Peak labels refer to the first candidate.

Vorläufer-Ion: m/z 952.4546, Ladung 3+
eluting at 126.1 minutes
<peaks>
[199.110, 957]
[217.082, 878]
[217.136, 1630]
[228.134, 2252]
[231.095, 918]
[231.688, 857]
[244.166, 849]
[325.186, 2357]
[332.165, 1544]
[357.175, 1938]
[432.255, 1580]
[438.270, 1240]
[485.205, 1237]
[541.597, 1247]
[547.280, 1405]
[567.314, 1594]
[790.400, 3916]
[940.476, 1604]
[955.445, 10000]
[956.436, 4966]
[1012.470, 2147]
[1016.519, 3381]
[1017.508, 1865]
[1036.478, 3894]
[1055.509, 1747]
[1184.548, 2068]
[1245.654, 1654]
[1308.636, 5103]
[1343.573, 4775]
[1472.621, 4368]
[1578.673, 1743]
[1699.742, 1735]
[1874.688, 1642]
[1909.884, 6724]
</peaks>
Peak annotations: y(16)++ = 955.445 | y(16) = 1909.884 | y(11) = 1343.573 | y(12) = 1472.621 | y(7) = 790.400 | y(9) = 1036.478 | internal PIN = 325.186 | internal IN = 228.134 | internal NIE = 357.175 | y(18)++ = 1055.509 | y(14) = 1699.742 | a(2) = 217.136 | internal PINIE = 567.314 | y(4) = 432.255 | b(3) = 332.165 | y(5) = 547.280 | internal IPIN = 438.270
Top candidate: LMSANTQSIPINIEC[Carbamidomethyl]FMDDKDVTGR
Confidence: fairly high, 90%
Molecular formula: C119H195N33O42S3; Theoretical neutral mass: 2854.3300 Da; Backbone bonds with an ion: 10 of 24; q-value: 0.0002; Precursor neutral mass: 2854.342 Da; Order taken from the database: L1-S3, A4-Q7, S8-I9, P10-I11, N12-I13, C15-F16, M17-D18, D19-K20, V22-R25

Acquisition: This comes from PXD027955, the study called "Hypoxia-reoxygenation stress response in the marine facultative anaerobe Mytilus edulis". The biological source of the sample is Mytilus edulis. Recorded for this sample: material: digestive gland mitochondria; extract: phosphoprotein enrichment; treatment: hypoxia-reoxygenation (10 min anoxia, 15 min reoxygenation). The digestion used trypsin. Instrument for these spectra: Q Exactive.